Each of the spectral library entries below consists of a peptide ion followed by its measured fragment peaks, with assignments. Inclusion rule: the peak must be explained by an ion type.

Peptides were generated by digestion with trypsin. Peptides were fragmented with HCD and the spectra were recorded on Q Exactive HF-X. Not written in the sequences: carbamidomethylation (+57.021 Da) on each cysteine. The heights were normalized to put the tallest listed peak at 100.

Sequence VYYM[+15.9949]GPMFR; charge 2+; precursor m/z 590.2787
> [104.054,2] = Imm-M
> [120.083,9] = Imm-F
> [136.078,100] = Imm-Y
> [175.121,11] = y1
> [235.147,71] = a2
> [245.134,2] = b2-18
> [263.142,31] = b2
> [299.143,13] = int(YY-28)
> [305.165,2] = y2-17
> [311.110,8] = int(YM[+15.9949])
> [322.191,3] = y2
> [327.138,4] = int(YY)
> [345.676,2] = y6-64^2
> [377.677,5] = y6^2
> [426.207,8] = b3
> [453.236,2] = y3
> [459.208,11] = y7^2
> [474.173,2] = int(YYM[+15.9949])
> [508.743,2] = y8-64^2
> [540.741,4] = y8^2
> [550.287,14] = y4
> [558.280,3] = precursor-64^2
> [607.310,73] = y5
> [690.348,20] = y6-64
> [754.348,30] = y6
> [853.413,45] = y7-64
> [917.412,39] = y7
> [1016.478,6] = y8-64
> [1080.477,7] = y8
Match confidence: 99%